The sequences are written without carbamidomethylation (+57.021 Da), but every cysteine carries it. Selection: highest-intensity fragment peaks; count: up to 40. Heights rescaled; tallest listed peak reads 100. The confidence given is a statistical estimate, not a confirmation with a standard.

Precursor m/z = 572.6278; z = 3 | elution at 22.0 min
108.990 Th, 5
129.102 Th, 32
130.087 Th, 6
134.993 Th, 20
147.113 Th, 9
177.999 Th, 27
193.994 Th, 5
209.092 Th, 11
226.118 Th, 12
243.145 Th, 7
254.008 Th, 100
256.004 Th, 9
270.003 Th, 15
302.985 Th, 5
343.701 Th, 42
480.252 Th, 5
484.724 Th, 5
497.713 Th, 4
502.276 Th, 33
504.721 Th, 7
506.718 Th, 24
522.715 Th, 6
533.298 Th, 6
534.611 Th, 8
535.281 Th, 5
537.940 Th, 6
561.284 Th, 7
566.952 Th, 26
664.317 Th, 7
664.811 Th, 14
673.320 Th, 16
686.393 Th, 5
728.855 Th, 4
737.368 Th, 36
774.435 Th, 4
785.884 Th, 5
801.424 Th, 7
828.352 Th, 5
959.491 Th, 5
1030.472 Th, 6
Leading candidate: NKKQEESADARAPSGK (prob. 0.90)
PTMs: none
Calculated monoisotopic mass: 1714.8598 Da
Stretches of unproven order: Q4-E6, S7-A8, A10-G15
Peak labels: 147.113 y1 | 686.393 y7 | 343.701 y7++ | 801.424 y8 | 959.491 y10 | 480.252 y10++ | 673.320 y13++ | 737.368 y14++ | 534.611 y15+++ | 243.145 b2 | 1030.472 b9 | 129.102 y1-H2O | 130.087 y1-NH3 | 664.317 y13-H2O++ | 664.811 y13-NH3++ | 728.855 y14-NH3++ | 226.118 b2-NH3 | 566.952 p-NH3+++

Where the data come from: Material from Homo sapiens was analysed. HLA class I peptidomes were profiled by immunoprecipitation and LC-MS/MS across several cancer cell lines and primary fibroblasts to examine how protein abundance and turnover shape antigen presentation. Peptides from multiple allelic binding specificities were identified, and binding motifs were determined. Conditions of this sample: strain: HCC1937; material: cells; extract: HLA class I bound peptides (immunoprecipitation); method: Q Exactive. Fragmentation mode: HCD.